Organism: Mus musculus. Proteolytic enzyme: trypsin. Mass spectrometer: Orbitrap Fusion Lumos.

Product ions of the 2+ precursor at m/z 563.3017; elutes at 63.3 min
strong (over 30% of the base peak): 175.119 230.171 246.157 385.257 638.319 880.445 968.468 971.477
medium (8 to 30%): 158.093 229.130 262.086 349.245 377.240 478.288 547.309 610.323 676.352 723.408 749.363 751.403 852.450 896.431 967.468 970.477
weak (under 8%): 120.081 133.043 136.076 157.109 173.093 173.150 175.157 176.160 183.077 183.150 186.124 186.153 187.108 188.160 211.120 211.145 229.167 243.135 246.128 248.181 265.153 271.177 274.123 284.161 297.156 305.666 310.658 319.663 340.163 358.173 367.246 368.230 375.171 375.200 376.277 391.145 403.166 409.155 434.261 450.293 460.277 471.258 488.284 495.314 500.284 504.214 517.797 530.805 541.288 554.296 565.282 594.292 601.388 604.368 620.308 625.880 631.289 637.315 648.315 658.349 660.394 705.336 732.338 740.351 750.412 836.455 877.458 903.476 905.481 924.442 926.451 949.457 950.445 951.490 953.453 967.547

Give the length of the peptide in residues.
It contains 7 residues.

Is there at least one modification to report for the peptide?
Affirmative: a TMT 6/10/11-plex tag on the N-terminus and carbamidomethylation on C3.

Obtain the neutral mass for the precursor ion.
First m/z − 1.00728, then × 2: 1124.589 Da.

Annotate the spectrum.
120.081 is F immonium | 133.043 is C(cam) immonium | 157.109 is y1-18 | 158.093 is y1-17 | 175.119 is y1 | 229.130 is y2-17 | 230.171 is whole tag | 243.135 is internal IE | 246.128 is internal C(+57.02)I-28 | 246.157 is y2 | 262.086 is internal TC(+57.02) | 274.123 is internal C(+57.02)I | 349.245 is a1 | 358.173 is y3-17 | 375.171 is internal TC(+57.02)I | 375.200 is y3 | 377.240 is b1 | 403.166 is internal C(+57.02)IE | 450.293 is a2 | 460.277 is b2-18 | 471.258 is y4-17 | 478.288 is b2 | 488.284 is y4 | 504.214 is internal TC(+57.02)IE | 554.296 is precursor-18^2 | 610.323 is a3 | 620.308 is b3-18 | 631.289 is y5-17 | 638.319 is b3 | 648.315 is y5 | 723.408 is a4 | 732.338 is y6-17 | 749.363 is y6 | 751.403 is b4 | 852.450 is a5 | 880.445 is b5 | 951.490 is b6

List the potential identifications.
(+229.16)-FTC(+57.02)IEAR
ID confidence: high

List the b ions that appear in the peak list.
b1, b2, b3, b4, b5 and b6.

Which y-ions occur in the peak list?
y1, y2, y3, y4, y5 and y6.